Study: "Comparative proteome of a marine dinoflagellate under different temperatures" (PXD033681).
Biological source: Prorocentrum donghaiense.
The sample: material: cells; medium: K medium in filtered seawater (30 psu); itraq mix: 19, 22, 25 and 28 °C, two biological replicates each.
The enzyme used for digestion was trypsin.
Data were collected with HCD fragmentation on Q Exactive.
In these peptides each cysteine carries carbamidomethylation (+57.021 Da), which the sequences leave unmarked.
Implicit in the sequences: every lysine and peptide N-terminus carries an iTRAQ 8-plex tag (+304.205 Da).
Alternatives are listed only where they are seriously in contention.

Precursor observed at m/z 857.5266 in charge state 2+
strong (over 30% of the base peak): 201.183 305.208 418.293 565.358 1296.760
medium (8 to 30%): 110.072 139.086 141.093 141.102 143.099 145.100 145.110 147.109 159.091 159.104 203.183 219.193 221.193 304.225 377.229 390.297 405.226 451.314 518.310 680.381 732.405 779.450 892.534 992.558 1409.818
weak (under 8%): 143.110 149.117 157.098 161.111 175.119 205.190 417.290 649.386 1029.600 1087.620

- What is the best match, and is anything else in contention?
  LPLGHLVDNK (confidence 99%)

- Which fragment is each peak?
  451.314: y1
565.358: y2
680.381: y3
779.450: y4
892.534: y5
1029.600: y6
1296.760: y9
418.293: b1
390.297: a1
110.072: immonium H
305.208: whole tag

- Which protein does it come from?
  Serine/threonine-protein phosphatase (PCOR1329_LOCUS66349, A0ABN9WG58, Prorocentrum cordatum), residues 254 to 263.

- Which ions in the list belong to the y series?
  y1, y2, y3, y4, y5, y6 and y9.

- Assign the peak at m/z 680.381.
  The signal at m/z 680.381 corresponds to y3, namely the last 3 residues (DNK), charge 1+.

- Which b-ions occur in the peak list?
  b1.